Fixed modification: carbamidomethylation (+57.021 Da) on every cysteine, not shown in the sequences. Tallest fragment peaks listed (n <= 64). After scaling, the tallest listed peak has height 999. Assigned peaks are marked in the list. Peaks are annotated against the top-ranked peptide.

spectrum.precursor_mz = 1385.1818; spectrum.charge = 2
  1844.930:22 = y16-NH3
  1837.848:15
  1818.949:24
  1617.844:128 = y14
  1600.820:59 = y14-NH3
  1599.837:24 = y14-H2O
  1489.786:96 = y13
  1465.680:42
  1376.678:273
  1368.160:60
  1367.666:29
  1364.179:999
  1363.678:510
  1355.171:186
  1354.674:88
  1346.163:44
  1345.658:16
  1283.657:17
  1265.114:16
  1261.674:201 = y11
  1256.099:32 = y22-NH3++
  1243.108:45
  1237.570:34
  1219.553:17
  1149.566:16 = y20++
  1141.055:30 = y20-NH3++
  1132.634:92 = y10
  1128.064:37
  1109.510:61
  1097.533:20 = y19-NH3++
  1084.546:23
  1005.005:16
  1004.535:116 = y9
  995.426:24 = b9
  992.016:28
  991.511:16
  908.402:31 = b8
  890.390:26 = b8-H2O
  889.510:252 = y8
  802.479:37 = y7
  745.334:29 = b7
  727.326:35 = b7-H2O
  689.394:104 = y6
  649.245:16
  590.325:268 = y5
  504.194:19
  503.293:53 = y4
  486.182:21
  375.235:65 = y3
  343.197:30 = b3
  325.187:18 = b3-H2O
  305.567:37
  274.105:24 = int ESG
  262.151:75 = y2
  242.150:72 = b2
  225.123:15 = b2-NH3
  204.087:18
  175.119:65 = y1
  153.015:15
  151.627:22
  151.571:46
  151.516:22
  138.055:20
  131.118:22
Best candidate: LQTESGEYSR[Deamidated]QLDEKDSLVSQLSR - 0.90
Mods: citrullination on R10; Share of listed intensity explained: 42%; Bonds covered: 19 of 23; From protein: Myosin-1 (Myh1, Q5SX40); Stretches of unproven order: L1-Q2, S5-E7, L12-D13

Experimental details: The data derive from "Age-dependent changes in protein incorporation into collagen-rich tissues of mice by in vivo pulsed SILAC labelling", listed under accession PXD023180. Taxonomy: Mus musculus. Experimental condition: treatment: pulsed SILAC heavy lysine diet. Enzyme used for proteolysis: trypsin. Fragmentation: HCD.